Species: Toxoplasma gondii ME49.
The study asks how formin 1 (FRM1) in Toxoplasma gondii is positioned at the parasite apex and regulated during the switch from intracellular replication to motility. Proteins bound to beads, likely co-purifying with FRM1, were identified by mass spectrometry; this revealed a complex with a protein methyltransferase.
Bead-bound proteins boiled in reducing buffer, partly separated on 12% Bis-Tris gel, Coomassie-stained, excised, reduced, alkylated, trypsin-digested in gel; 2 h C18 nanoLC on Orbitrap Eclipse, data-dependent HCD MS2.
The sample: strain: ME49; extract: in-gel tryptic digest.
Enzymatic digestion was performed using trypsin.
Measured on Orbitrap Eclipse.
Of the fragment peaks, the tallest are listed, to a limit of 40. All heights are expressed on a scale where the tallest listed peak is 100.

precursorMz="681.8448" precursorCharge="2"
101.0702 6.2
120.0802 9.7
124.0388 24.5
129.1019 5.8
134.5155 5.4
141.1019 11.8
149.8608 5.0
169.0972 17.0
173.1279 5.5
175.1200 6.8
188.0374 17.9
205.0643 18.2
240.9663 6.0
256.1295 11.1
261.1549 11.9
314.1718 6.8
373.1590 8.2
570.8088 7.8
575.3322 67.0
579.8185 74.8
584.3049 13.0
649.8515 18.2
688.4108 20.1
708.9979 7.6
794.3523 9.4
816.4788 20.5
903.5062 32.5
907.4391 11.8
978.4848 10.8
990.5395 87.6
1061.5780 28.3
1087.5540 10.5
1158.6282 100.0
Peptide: GM[+15.9949]PASSQLPGVFR
Assignment confidence: firm, 99%
Modifications: oxidation on M2
Elemental formula: C59H95N17O18S
Calculated mass: 1361.6762 Da
Mass error: -0.8 ppm
Bonds covered: 8 of 12
Protein match: GYF domain-containing protein (TGME49_298610, A0A125YK80)
Location: 1313-1325
Protein's organism: Toxoplasma gondii
Stretches of unproven order: G1-M2, P9-F12
Annotated peaks: y11 = 1158.6282; y9 = 990.5395; y11^2+ = 579.8185; y5 = 575.3322; y8 = 903.5062; y10 = 1061.5780; y7 = 816.4788; y6 = 688.4108; p-CH4SO^2+ = 649.8515; b2 = 205.0643; int(PA) = 169.0972; int(PASSQL) = 584.3049; int(PA-CO) = 141.1019; int(PAS) = 256.1295; immonium F = 120.0802; b4 = 373.1590; y11-H2O^2+ = 570.8088; y1 = 175.1200; immonium Q = 101.0702